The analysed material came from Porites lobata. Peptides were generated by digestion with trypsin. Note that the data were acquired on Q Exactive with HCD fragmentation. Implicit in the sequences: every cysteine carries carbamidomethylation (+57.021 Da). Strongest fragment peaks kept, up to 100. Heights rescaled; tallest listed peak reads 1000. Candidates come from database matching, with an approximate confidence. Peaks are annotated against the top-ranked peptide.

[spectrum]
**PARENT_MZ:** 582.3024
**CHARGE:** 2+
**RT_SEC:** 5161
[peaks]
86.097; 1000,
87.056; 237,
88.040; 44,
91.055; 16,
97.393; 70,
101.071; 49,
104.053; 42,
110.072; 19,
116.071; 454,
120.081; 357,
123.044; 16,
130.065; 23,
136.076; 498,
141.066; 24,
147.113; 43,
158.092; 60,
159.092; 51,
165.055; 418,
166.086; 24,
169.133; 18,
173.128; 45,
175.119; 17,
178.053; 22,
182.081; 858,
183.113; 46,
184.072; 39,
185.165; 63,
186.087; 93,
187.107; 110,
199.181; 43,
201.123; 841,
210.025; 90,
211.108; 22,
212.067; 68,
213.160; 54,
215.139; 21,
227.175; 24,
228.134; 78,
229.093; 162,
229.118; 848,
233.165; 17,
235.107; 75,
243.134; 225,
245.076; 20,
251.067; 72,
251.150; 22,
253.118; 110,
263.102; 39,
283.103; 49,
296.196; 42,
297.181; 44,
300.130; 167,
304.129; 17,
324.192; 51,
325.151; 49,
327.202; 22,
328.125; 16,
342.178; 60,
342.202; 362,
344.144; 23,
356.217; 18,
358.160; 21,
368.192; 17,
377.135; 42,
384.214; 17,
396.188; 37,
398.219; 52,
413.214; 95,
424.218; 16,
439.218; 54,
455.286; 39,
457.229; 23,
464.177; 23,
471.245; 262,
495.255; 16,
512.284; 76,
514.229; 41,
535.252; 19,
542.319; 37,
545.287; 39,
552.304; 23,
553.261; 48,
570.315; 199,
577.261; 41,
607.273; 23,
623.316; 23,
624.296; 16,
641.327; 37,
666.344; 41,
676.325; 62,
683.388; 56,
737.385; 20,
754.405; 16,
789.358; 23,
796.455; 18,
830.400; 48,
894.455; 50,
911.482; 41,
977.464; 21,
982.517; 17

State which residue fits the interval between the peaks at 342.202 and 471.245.
A gap of 129.043 fits glutamate (E), residue mass 129.043.

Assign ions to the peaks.
182.08 is y1 +Y; 253.12 is y2 +A; 229.12 is b2 +DL; 342.20 is b3 +L; 471.25 is b4 +E; 570.32 is b5 +V; 911.48 is b8 +LNN; 982.52 is b9 +A; 235.11 is y2-H2O; 464.18 is y4-NH3; 577.26 is y5-NH3; 676.33 is y6-NH3; 211.11 is b2-H2O; 324.19 is b3-H2O; 552.30 is b5-H2O; 894.46 is b8-NH3; 88.04 is a1; 201.12 is a2; 542.32 is a5; 158.09 is internal NA-CO; 185.17 is internal VL-CO; 186.09 is internal NA; 199.18 is internal LL-CO; 213.16 is internal VL; 215.14 is internal LE-CO; 227.18 is internal LL; 228.13 is internal LN; 229.09 is internal NN; 243.13 is internal LE; 300.13 is internal NNA; 327.20 is internal VLN; 342.18 is internal LNN; 356.22 is internal LLE; 413.21 is internal LNNA; 455.29 is internal LLEV; 86.10 is imm. L/I; 87.06 is imm. N; 136.08 is imm. Y

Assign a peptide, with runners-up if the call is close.
  DLLEVLNNAY 99%